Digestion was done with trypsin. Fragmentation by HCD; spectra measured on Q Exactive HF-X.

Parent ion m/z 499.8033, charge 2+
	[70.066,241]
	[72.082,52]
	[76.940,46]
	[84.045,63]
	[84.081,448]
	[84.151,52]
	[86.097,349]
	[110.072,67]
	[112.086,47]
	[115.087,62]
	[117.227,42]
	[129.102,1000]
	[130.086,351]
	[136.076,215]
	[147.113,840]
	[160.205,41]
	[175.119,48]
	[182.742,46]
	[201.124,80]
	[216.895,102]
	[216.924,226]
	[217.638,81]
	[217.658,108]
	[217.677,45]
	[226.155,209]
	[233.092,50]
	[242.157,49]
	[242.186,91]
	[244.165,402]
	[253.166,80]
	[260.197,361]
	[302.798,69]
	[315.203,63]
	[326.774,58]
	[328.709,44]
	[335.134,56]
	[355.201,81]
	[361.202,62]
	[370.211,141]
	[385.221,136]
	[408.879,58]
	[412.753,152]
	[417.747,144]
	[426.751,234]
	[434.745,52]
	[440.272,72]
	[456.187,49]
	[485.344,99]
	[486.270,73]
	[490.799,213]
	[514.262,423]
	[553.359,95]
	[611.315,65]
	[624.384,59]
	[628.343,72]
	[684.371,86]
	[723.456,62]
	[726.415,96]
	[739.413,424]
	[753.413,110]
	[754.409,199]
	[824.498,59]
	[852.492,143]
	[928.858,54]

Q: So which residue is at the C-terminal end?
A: Lysine [K].

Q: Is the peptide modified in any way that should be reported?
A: No modifications to list.

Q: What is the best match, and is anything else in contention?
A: IRDEPKIK (0.95)

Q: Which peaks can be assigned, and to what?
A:
y1+	147.113
y2+	260.197
y4+	485.344
b3+	385.221
b4+	514.262
b5+	611.315
b6+	739.413
b6++	370.211
b7+	852.492
b7++	426.751
y1-H2O+	129.102
y1-NH3+	130.086
y2-H2O+	242.186
y7-NH3++	434.745
b2-NH3+	253.166
b6-H2O++	361.202
b7-H2O++	417.747
a4+	486.270
a7+	824.498
prec-H2O++	490.799
int. PK	226.155
int. EPK	355.201
immonium P	70.066
immonium E-H2O	84.045
immonium K-NH3	84.081
immonium L/I	86.097
immonium R-NH3	112.086

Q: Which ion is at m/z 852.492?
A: m/z 852.492 is b7+: the first 7 residues (IRDEPKI), charge 1+.

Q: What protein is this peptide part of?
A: UPF3 regulator of nonsense transcripts homolog B (yeast) (Upf3b, Q3ULL6), residues 262 to 269.

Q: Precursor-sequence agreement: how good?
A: The expected m/z is 499.8033, making the error 0.0 ppm.